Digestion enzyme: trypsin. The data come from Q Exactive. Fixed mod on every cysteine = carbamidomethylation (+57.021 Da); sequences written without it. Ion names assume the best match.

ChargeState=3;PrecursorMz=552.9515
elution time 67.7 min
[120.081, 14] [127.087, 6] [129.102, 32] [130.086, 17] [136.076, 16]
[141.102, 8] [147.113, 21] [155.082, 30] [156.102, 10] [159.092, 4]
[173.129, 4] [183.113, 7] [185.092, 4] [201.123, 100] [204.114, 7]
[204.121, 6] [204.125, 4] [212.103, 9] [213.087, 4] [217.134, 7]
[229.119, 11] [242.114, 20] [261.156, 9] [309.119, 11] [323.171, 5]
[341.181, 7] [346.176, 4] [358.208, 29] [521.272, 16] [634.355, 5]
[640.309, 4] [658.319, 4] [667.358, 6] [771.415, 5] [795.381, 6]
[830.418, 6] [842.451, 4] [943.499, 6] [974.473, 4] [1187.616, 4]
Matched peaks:
mz,ion
147.11,y1
261.16,y2
358.21,y3
521.27,y4
634.36,y5
771.42,y6
842.45,y7
943.50,y8
1187.62,y10
229.12,b2
129.10,y1-H2O
130.09,y1-NH3
341.18,y3-NH3
201.12,a2
127.09,PG-CO internal
155.08,PG internal
185.09,SP internal
212.10,PN internal
242.11,PGS internal
346.18,PFT internal
667.36,PFTAHI internal
120.08,imm F
136.08,imm Y
Candidate: DIPGSPFTAHIYPNK
Certainty: almost certain, 99%
PTMs: none
Molecular formula: C77H113N19O22
Monoisotopic mass: 1655.8308 Da
Mass error: +1.2 ppm
Share of listed intensity explained: 79%
Bond coverage: 10 of 14
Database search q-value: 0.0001
Measured neutral mass: 1655.833 Da
Order not fixed by the main ion series: D1-I2, P3-S5, P6-F7